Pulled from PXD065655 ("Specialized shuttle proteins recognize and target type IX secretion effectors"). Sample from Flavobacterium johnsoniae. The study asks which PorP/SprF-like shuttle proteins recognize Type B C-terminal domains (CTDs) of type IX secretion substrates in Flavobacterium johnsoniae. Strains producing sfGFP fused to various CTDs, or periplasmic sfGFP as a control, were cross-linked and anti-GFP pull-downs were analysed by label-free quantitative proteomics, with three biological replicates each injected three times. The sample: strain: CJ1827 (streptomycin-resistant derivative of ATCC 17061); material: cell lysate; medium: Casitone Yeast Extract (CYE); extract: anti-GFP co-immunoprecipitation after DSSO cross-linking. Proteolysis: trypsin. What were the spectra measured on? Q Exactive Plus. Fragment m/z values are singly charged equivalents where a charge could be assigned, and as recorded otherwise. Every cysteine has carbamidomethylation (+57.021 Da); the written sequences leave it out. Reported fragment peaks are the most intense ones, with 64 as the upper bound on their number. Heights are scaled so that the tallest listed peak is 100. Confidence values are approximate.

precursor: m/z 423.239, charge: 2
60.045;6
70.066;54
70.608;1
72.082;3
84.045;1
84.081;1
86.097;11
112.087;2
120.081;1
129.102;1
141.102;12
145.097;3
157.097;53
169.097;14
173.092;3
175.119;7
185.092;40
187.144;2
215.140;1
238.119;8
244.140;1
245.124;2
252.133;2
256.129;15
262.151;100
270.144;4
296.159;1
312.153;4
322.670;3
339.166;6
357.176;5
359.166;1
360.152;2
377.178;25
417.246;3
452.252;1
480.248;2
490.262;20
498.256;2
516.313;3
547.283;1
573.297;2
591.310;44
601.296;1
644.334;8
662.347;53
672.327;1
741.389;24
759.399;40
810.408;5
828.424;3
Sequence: ESIVIER [90%]
Monoisotopic mass: 844.4654 Da
Intensity explained: 6%
Bond coverage: 3 of 6
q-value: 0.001
Protein match: Alpha-mannosidase (BKM63_11310, A0A1J7CRE0)
Measured neutral mass: 844.463 Da
Assigned peaks: 86.097 imm. L/I, 175.119 y1, 60.045 imm. S, 312.153 b3-H2O, 72.082 imm. V, 516.313 y4, 417.246 y3, 112.087 imm. R-NH3, 84.045 imm. E-H2O